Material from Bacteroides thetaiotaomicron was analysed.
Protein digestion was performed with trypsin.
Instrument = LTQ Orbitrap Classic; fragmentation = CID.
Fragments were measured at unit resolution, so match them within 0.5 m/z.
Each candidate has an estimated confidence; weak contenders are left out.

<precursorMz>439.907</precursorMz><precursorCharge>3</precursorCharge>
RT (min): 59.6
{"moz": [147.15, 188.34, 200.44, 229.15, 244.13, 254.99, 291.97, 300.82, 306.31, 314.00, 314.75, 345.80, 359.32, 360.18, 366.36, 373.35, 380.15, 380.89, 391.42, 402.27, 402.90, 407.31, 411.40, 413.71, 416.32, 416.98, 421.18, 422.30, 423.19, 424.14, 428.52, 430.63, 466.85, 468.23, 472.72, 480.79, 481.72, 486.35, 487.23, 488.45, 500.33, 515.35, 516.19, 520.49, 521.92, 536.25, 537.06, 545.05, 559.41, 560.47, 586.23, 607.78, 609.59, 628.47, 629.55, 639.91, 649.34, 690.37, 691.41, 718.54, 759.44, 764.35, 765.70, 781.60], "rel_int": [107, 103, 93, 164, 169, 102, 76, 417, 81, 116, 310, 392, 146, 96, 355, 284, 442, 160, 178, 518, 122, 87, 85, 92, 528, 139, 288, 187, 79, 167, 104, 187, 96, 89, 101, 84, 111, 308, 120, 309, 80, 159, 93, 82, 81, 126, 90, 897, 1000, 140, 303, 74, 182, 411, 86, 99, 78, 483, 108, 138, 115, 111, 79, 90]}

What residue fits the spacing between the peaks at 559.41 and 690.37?
The interval measures 130.96 and matches methionine (M), residue mass 131.04.

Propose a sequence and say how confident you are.
AKADELMAEVLK
Confidence: 99%

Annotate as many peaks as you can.
147.15 -> y_1 | 359.32 -> y_3 | 488.45 -> y_4 | 559.41 -> y_5 | 690.37 -> y_6 | 345.80 -> y_6++ | 402.27 -> y_7++ | 466.85 -> y_8++ | 515.35 -> b_5 | 628.47 -> b_6 | 314.75 -> b_6++ | 759.44 -> b_7 | 380.15 -> b_7++ | 586.23 -> b_11++ | 560.47 -> y_5 13C | 629.55 -> b_6 13C | 691.41 -> y_6 13C

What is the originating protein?
Uncharacterized protein (KQP68_13940, A0A412GNC9), residues 35 to 46 (shared; other genes: 1).

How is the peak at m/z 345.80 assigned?
The m/z 345.80 peak is y_6++, meaning the last 6 residues (MAEVLK), charge 2+.